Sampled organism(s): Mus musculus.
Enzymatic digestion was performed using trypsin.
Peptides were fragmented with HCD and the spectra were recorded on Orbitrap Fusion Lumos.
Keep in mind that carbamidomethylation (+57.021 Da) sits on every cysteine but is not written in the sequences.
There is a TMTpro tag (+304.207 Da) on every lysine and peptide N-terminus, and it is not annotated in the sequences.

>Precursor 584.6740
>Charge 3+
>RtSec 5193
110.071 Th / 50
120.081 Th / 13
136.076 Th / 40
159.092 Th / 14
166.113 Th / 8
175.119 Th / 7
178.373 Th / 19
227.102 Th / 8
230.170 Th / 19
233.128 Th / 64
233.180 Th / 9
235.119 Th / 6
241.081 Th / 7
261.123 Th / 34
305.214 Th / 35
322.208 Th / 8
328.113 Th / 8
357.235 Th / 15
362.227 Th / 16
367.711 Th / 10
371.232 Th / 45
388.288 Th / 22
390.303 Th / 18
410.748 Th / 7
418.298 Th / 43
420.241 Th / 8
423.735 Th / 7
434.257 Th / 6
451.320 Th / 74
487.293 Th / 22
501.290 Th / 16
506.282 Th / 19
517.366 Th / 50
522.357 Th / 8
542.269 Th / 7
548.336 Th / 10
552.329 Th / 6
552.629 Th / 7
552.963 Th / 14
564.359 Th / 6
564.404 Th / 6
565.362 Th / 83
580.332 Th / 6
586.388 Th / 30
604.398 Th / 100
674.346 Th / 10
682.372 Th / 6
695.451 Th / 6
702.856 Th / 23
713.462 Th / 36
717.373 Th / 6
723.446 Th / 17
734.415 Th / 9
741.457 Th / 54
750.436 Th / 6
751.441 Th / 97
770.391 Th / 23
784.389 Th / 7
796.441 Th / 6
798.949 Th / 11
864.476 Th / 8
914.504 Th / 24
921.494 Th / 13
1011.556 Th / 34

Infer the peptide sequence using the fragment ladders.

Precursor (3+) at m/z 584.6740: neutral mass 1751.000 Da.

The y series goes from the C-terminus, and its starting value is water plus a proton (19.018):
y1 451.320: +432.302 = K(+304.21)
y2 565.362: +114.042 = N
y3 751.441: +186.079 = W
y4 914.504: +163.063 = Y
y5 1011.556: +97.052 = P
MH+ exceeds the last y ion by 740.45, corresponding to a gap of unknown composition

b series, N-terminal residue first, counted from a proton (1.007):
b1 418.298: +417.291 = L/I with the terminal +304.21
b2 517.366: +99.068 = V
b3 604.398: +87.032 = S
b4 741.457: +137.059 = H

So the match is IVSHPYWNK, and its mass works out to 1751.002 Da. Telling L from I takes more than these masses.

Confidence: 99%
Ions assigned: 604.40: b3, 751.44: y3, 565.36: y2, 451.32: y1, 233.13: int(PY-CO), 741.46: b4, 110.07: imm. H, 517.37: b2, 371.23: b4++, 418.30: b1, 136.08: imm. Y, 713.46: a4, 305.21: intact tag, 1011.56: y5, 261.12: int(PY), 586.39: b3-H2O, 914.50: y4, 506.28: y5++, 390.30: a1, 723.45: b4-H2O, 501.29: b6++, 362.23: b4-H2O++, 159.09: imm. W, 548.34: y2-NH3, 367.71: y3-NH3++, 734.42: y3-NH3, 235.12: int(HP)